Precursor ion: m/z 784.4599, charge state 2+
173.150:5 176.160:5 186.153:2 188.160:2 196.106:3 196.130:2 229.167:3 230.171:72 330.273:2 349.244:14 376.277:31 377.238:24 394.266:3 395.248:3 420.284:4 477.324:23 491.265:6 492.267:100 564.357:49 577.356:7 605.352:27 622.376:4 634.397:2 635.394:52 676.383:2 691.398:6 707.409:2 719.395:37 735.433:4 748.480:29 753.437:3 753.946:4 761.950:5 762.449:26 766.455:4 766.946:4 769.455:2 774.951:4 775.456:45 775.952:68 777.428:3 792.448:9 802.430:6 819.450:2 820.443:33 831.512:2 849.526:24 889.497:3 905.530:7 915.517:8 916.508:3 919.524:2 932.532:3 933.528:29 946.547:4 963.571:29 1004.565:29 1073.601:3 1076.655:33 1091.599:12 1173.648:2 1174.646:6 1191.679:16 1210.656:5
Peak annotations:
| m/z | ion |
|---|---|
| 376.277 | y1 |
| 477.324 | y2 |
| 564.357 | y3 |
| 635.394 | y4 |
| 748.480 | y5 |
| 849.526 | y6 |
| 963.571 | y7 |
| 1076.655 | y8 |
| 1191.679 | y9 |
| 377.238 | b1 |
| 492.267 | b2 |
| 605.352 | b3 |
| 719.395 | b4 |
| 820.443 | b5 |
| 933.528 | b6 |
| 1004.565 | b7 |
| 1091.599 | b8 |
| 831.512 | y6-H2O |
| 946.547 | y7-NH3 |
| 802.430 | b5-H2O |
| 915.517 | b6-H2O |
| 916.508 | b6-NH3 |
| 349.244 | a1 |
| 577.356 | a3 |
| 691.398 | a4 |
| 792.448 | a5 |
| 905.530 | a6 |
| 775.456 | precursor-H2O++ |
| 775.952 | precursor-NH3++ |
| 230.171 | intact tag |
Interpretation: [TMT6plex]-FDLNTLASTK[TMT6plex], 0.99
Formula: C65[13C]8H120N14[15N]2O21
Intensity explained: 86%
Cleavages seen: 9 of 9
Protein: Oxygen-evolving enhancer protein 3, chloroplastic (PSBQ, P12852)
Taxon: Chlamydomonas reinhardtii
Precursor neutral mass: 1566.905 Da
Residues the ladder does not order: none

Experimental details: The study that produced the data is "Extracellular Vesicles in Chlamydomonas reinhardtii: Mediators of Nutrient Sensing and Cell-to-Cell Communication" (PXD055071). The sample originates from Chlamydomonas reinhardtii. Cells grown in TAP or nitrogen-free TAP under continuous light at 25 °C; extracellular vesicles isolated from culture medium and proteins analysed by LC-MS/MS on an Orbitrap Fusion. Recorded for this sample: material: extracellular vesicles from culture medium. Digest: trypsin. How were the spectra acquired? On Orbitrap Fusion, using HCD.